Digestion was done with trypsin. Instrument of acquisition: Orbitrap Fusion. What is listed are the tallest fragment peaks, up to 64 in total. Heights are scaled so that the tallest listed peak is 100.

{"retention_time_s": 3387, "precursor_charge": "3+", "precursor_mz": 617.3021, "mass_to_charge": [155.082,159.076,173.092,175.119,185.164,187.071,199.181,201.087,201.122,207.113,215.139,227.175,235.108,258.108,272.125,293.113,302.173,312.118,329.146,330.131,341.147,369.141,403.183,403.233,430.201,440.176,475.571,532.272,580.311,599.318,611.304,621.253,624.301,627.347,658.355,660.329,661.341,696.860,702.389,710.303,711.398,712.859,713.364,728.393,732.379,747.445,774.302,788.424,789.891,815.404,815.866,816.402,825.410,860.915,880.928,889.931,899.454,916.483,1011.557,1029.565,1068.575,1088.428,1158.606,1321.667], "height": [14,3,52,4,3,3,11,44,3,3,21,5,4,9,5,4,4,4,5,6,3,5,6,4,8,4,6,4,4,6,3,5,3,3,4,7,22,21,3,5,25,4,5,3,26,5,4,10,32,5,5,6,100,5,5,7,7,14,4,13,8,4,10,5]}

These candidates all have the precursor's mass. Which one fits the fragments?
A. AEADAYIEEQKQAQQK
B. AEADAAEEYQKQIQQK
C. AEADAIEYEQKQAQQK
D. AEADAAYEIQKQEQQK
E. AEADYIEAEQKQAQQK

D = AEADAAYEIQKQEQQK.

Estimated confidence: 0.99
Fragment ions: 159.076 -> int. AD-CO; 173.092 -> a2; 187.071 -> int. AD; 201.087 -> b2; 207.113 -> int. AY-CO; 235.108 -> int. AY; 258.108 -> int. QE; 272.125 -> b3; 293.113 -> int. YE; 329.146 -> int. ADAA; 369.141 -> b4-H2O; 403.233 -> y3; 440.176 -> b5-H2O; 532.272 -> y4; 611.304 -> p-H2O^3; 660.329 -> y5; 661.341 -> y10^2; 696.860 -> y11^2; 732.379 -> y12^2; 788.424 -> y6; 789.891 -> y13^2; 816.402 -> y14-H2O^2; 825.410 -> y14^2; 880.928 -> y15-H2O^2; 889.931 -> y15^2; 899.454 -> y7-NH3; 916.483 -> y7; 1011.557 -> y8-H2O; 1029.565 -> y8; 1158.606 -> y9; 1321.667 -> y10